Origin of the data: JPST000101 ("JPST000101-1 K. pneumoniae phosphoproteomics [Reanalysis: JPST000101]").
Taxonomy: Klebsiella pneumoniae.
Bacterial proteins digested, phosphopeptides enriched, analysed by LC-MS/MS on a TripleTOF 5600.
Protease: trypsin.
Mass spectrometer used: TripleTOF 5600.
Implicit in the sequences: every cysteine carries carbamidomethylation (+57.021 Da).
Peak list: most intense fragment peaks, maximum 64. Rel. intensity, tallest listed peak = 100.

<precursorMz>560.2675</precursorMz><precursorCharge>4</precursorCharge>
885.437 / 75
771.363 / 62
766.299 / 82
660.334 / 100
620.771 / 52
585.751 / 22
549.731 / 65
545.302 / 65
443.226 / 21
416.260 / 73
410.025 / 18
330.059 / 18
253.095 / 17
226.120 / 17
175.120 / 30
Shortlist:
- AAM[Oxidation]GKPSVDDHDIPQDEQLR (probable)
Chemical formula: C92H148N28O35S; Error: +1.2 ppm; Matched intensity: 71%; Cleavages seen: 6 of 19
Labelled peaks: {"175.120": "y(1)", "416.260": "y(3)", "545.302": "y(4)", "660.334": "y(5)", "885.437": "y(7)", "443.226": "y(7)²⁺", "620.771": "b(12)²⁺", "771.363": "y(6)-NH3", "226.120": "b(3)-CH4SO", "253.095": "internal DH"}